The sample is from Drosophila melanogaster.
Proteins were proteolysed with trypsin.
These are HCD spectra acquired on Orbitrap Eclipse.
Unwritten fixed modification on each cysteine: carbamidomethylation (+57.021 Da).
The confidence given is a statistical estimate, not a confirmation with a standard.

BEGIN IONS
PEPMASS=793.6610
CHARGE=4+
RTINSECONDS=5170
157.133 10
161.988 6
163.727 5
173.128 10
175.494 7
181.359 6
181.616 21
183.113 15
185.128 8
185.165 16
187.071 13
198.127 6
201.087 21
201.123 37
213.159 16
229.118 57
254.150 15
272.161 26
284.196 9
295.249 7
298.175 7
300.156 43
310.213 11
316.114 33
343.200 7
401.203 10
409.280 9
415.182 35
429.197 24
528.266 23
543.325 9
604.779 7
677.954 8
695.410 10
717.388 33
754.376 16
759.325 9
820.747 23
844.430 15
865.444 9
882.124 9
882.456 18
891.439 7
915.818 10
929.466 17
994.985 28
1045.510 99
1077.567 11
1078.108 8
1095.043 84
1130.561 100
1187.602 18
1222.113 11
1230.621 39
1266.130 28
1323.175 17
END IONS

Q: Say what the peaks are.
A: 543.33 y5, 717.39 y7 +SS, 1077.57 y10 +MTK, 929.47 y16++, 994.99 y17++ +M, 1045.51 y18++ +T, 1095.04 y19++ +V, 1130.56 y20++ +A, 1230.62 y22++ +SL, 820.75 y22+++, 1266.13 y23++ +A, 844.43 y23+++, 882.12 y24+++ +L, 229.12 b2 +ID, 300.16 b3 +A, 429.20 b4 +E, 528.27 b5 +V, 1222.11 y22-NH3++, 201.12 a2, 272.16 a3, 401.20 a4, 157.13 int LA-CO, 185.13 int LA, 185.17 int VL-CO, 187.07 int DA, 201.09 int AE, 213.16 int VL, 284.20 int VLA, 316.11 int DAE, 343.20 int ASLA, 415.18 int DAEV, 882.46 y24+++ isotope

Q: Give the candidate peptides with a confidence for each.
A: IDAEVLASLAVTMENFRYAMTKSSPSALR (prob. 99%)

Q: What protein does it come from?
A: Transitional endoplasmic reticulum ATPase TER94 (TER94, Q7KN62), residues 434 to 462 (shared; other genes: 1).

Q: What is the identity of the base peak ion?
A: mz=1130.561; ion=y20++; description=the last 20 residues (AVTMENFRYAMTKSSPSALR), charge 2+